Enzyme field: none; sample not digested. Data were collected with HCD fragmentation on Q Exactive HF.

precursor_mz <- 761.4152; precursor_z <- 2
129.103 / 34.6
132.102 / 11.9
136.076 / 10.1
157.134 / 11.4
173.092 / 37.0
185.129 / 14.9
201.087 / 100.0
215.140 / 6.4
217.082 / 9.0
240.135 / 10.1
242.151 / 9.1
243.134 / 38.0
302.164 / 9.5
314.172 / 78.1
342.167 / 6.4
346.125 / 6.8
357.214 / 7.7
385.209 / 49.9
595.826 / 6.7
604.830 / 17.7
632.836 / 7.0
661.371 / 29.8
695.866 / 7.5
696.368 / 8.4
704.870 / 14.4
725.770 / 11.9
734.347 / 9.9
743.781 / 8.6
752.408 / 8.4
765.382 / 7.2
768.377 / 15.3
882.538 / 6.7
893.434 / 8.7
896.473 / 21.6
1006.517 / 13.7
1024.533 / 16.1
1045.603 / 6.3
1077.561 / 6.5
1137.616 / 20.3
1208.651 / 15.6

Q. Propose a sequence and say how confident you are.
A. AELALQKKYSEEL, 99%

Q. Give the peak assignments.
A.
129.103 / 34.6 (unknown)
132.102 / 11.9 (y1)
136.076 / 10.1 (Y immonium)
157.134 / 11.4 (internal LA-CO)
173.092 / 37.0 (a2)
185.129 / 14.9 (internal LA)
201.087 / 100.0 (b2)
215.140 / 6.4 (unknown)
217.082 / 9.0 (internal SE)
240.135 / 10.1 (unknown)
242.151 / 9.1 (internal LQ)
243.134 / 38.0 (y2-H2O)
302.164 / 9.5 (unknown)
314.172 / 78.1 (b3)
342.167 / 6.4 (unknown)
346.125 / 6.8 (internal SEE)
357.214 / 7.7 (a4)
385.209 / 49.9 (b4)
595.826 / 6.7 (y10-H2O 2+)
604.830 / 17.7 (y10 2+)
632.836 / 7.0 (unknown)
661.371 / 29.8 (y11 2+)
695.866 / 7.5 (b12 2+)
696.368 / 8.4 (b12 2+ isotope)
704.870 / 14.4 (unknown)
725.770 / 11.9 (unknown)
734.347 / 9.9 (unknown)
743.781 / 8.6 (unknown)
752.408 / 8.4 (parent-H2O 2+)
765.382 / 7.2 (unknown)
768.377 / 15.3 (y6)
882.538 / 6.7 (b8)
893.434 / 8.7 (unknown)
896.473 / 21.6 (y7)
1006.517 / 13.7 (y8-H2O)
1024.533 / 16.1 (y8)
1045.603 / 6.3 (b9)
1077.561 / 6.5 (unknown)
1137.616 / 20.3 (y9)
1208.651 / 15.6 (y10)

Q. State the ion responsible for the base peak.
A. The annotation at m/z 201.087 is b2, which stands for the first 2 residues (AE), charge 1+.

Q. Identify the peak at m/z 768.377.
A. m/z 768.377 = y6; the last 6 residues (KYSEEL), charge 1+.